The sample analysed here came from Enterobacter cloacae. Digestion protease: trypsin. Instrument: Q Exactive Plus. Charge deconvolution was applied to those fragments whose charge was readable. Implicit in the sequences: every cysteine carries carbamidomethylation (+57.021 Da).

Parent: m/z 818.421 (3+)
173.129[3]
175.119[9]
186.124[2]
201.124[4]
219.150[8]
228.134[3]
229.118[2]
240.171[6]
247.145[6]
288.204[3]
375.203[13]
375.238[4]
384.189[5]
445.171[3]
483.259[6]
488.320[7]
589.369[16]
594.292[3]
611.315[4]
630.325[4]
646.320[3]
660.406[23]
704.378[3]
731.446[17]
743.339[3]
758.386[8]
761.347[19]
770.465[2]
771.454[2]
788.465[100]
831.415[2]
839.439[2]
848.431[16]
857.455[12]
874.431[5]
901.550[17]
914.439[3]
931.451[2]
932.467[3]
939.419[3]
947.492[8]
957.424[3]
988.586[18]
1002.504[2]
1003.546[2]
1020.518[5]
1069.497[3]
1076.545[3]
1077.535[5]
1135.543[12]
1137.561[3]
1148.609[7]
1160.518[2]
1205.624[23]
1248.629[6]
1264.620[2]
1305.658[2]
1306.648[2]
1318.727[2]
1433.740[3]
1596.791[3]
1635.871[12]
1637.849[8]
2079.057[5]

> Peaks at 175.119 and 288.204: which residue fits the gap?
The residue mass of leucine or isoleucine (L/I) is 113.084, which matches the gap of 113.085.

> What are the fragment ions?
y1+ 175.12
y2+ 288.20
y3+ 375.24
y4+ 488.32
y5+ 589.37
y6+ 660.41
y7+ 731.45
y8+ 788.47
y9+ 901.55
y10+ 988.59
y11+ 1148.61
y12+ 1205.62
y13+ 1318.73
y14+ 1433.74
y15+ 1596.79
y16++ 848.43
b2+ 247.15
b3+ 375.20
b6+ 630.33
b7+ 758.39
b8+ 857.46
b9+ 1020.52
b10+ 1135.54
b11+ 1248.63
b12+ 1305.66
b20+ 2079.06
y8-H2O+ 770.47
b8-H2O+ 839.44
b9-H2O+ 1002.50
a2+ 219.15
internal SL-CO 173.13
internal SL 201.12
internal VQ 228.13
internal DL 229.12
internal QPGT 384.19
internal PGTQV 483.26
internal PGTQVY 646.32

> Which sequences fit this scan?
FVQPGTQVYDLGCSLGAATLSIR
Posterior probability: 0.99
Close rivals: none

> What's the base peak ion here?
Identity of m/z 788.465: y8+ - the last 8 residues (GAATLSIR), charge 1+.

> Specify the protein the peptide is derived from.
Carboxy-S-adenosyl-L-methionine synthase (cmoA, A0A7H8UGT7), residues 53 to 75.

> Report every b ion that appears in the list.
b2, b3, b6, b7, b8, b9, b10, b11, b12 and b20.

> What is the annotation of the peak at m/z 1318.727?
The peak at m/z 1318.727 is y13+: the last 13 residues (LGCSLGAATLSIR), charge 1+.